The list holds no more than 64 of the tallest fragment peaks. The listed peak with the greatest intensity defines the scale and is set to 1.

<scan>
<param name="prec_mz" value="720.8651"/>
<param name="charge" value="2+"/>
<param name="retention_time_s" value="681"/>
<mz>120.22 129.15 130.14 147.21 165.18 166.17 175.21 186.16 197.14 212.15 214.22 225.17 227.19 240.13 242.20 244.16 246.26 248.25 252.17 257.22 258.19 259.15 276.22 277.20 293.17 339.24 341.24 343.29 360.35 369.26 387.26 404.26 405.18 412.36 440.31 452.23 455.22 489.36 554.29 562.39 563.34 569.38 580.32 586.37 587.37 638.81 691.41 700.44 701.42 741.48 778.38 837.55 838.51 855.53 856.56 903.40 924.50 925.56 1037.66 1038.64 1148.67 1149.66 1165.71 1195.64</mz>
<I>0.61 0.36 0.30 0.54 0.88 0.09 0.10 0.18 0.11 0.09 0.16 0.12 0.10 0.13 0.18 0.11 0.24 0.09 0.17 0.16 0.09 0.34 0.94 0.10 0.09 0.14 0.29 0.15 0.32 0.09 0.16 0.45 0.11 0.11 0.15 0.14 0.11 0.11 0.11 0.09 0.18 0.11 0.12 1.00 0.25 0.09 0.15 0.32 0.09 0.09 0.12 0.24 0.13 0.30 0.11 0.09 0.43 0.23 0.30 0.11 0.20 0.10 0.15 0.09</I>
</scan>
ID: FQQLSHNPENVK
Estimated probability: 99%
Formula: C63H97N19O20
Matched intensity: 56%
Cleavages seen: 10 of 11
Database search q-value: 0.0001
Neutral mass: 1439.716 Da
Fragment matches:
129.15 y1-18
147.21 y1
246.26 y2
248.25 a2
259.15 b2-17
276.22 b2
343.29 y3-17
360.35 y3
387.26 b3-17
404.26 b3
405.18 b3 iso1
489.36 y4
569.38 y5-17
586.37 y5
700.44 y6
701.42 y6 iso1
741.48 b6
837.55 y7
855.53 b7
856.56 b7 iso1
924.50 y8
925.56 y8 iso1
1037.66 y9
1038.64 y9 iso1
1148.67 y10-17
1149.66 y10-17 iso1
1165.71 y10
1195.64 b10

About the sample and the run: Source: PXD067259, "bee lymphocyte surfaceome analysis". The biological source of the sample is Apis mellifera. Experimental condition: material: hemocytes; extract: cell-surface tryptic shaving peptides. The proteins underwent trypsin digestion. The instrument was Orbitrap Exploris 240, and the fragmentation method was HCD. Fragment m/z values are accurate only to about 0.5.